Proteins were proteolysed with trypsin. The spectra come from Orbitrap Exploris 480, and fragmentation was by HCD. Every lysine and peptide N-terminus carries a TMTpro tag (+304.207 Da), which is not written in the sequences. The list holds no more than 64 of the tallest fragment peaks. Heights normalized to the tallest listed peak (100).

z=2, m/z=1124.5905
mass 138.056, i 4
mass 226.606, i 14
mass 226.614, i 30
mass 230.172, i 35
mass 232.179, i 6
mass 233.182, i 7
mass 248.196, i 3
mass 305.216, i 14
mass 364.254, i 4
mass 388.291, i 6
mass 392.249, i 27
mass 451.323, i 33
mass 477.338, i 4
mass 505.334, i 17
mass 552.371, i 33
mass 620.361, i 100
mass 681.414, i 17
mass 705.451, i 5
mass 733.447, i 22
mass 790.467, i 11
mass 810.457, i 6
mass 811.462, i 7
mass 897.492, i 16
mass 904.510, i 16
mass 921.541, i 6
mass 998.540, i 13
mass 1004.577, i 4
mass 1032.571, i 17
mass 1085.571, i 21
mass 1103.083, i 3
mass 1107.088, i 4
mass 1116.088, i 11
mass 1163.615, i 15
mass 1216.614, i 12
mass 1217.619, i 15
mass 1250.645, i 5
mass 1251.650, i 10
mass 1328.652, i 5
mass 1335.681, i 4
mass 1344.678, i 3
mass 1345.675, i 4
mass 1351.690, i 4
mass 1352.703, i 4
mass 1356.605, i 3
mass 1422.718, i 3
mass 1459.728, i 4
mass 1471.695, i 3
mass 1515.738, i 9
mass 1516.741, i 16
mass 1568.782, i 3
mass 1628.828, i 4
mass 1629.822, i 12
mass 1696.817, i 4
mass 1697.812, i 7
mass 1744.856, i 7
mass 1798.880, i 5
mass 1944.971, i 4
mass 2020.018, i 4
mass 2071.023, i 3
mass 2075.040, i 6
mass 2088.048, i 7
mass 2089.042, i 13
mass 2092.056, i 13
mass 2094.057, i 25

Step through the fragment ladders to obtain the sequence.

The neutral mass of the precursor (m/z 1124.5905, 2+) is 2247.166 Da.

Stepping through the y ions from the C-terminus, beginning from water plus a proton (19.018):
y1 451.323: +432.305 = K(+304.21)
y2 552.371: +101.048 = T
y3 681.414: +129.043 = E
y4 810.457: +129.043 = E
y5 897.492: +87.035 = S
y6 998.540: +101.048 = T
y7 1085.571: +87.031 = S
y8 1216.614: +131.043 = M
y9 1344.678: +128.064 = Q
y11 1515.738: +171.060 = a gap, perhaps G + N
y12 1628.828: +113.090 = L/I
Delta (MH+ - last y): 619.35 = a gap, perhaps E + W, after taking off the terminal +304.21

b ladder from the N-terminus, baseline proton = 1.007:
b1 392.249: +391.242 = S with the terminal +304.21
b2 505.334: +113.085 = L/I
b3 620.361: +115.027 = D
b4 733.447: +113.086 = L/I
b5 790.467: +57.020 = G
b6 904.510: +114.043 = N
b7 1032.571: +128.061 = Q
b8 1163.615: +131.044 = M
b9 1250.645: +87.030 = S
b10 1351.690: +101.045 = T
b? 1696.817: +345.127 = a stretch that the mass alone does not identify
Remainder from the last b ion to MH+ minus water: 533.35 = a gap, perhaps K(+304.21) + T

Match = SLDIGNQMSTSEETK, mass (calc.) = 2247.155 Da. The mass differences alone cannot distinguish L from I.

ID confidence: firm, 99%
Annotated peaks: y1 451.32 | y2 552.37 | y3 681.41 | y4 810.46 | y5 897.49 | y6 998.54 | y7 1085.57 | y8 1216.61 | y9 1344.68 | y11 1515.74 | y12 1628.83 | b1 392.25 | b2 505.33 | b3 620.36 | b4 733.45 | b5 790.47 | b6 904.51 | b7 1032.57 | b8 1163.62 | b9 1250.65 | b10 1351.69 | b13 1696.82 | a1 364.25 | a2 477.34 | a4 705.45 | a7 1004.58 | parent-NH3²⁺ 1116.09 | whole tag 305.22 | y4 iso1 811.46 | y8 iso1 1217.62 | y9 iso1 1345.68 | b10 iso1 1352.70 | y11 iso1 1516.74